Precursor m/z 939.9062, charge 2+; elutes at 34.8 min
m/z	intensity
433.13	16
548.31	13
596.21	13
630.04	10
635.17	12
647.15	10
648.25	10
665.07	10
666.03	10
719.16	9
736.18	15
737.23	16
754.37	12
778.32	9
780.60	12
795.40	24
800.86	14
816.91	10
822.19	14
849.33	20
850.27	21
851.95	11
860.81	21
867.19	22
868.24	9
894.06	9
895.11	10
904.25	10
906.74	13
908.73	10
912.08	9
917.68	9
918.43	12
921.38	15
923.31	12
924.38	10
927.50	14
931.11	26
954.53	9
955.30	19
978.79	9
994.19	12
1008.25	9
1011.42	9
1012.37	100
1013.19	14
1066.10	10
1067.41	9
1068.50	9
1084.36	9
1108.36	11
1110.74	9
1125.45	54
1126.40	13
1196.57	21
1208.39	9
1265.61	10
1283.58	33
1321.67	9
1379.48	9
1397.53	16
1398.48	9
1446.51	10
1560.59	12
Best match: ASC[+57.0215]YNSALGC[+57.0215]C[+57.0215]SDGK[+229.1629], firm, 99%
Mods: carbamidomethylation on C3, carbamidomethylation on C10, carbamidomethylation on C11 and a TMT 6/10/11-plex tag on K15 | Chemical formula: C71[13C]4H120N21[15N]O28S3 | Precursor error: +3.7 ppm | Cleavages seen: 12 of 14 | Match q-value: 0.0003 | Protein's organism: Homo sapiens | Precursor neutral mass: 1877.798 Da
Peak identities: 433.13 [y2]; 548.31 [y3]; 596.21 [b5]; 635.17 [y4]; 665.07 [b6-H2O]; 736.18 [b7-H2O]; 737.23 [b7-NH3]; 754.37 [b7]; 778.32 [y5-NH3]; 795.40 [y5]; 849.33 [b8-H2O]; 850.27 [b8-NH3]; 860.81 [y13(2+)]; 867.19 [b8]; 868.24 [b8 iso1]; 931.11 [prec-H2O(2+)]; 955.30 [y6]; 1012.37 [y7]; 1013.19 [y7 iso1]; 1067.41 [b10-NH3]; 1084.36 [b10]; 1125.45 [y8]; 1126.40 [y8 iso1]; 1196.57 [y9]; 1283.58 [y10]; 1397.53 [y11]; 1398.48 [y11 iso1]; 1446.51 [b13]; 1560.59 [y12]

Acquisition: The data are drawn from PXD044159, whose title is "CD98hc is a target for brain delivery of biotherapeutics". This one is from Homo sapiens. Proteolysis: trypsin. Mass spectrometer: Orbitrap Fusion. Fragmentation method: CID. MS2 resolution: low (0.5 m/z tolerance).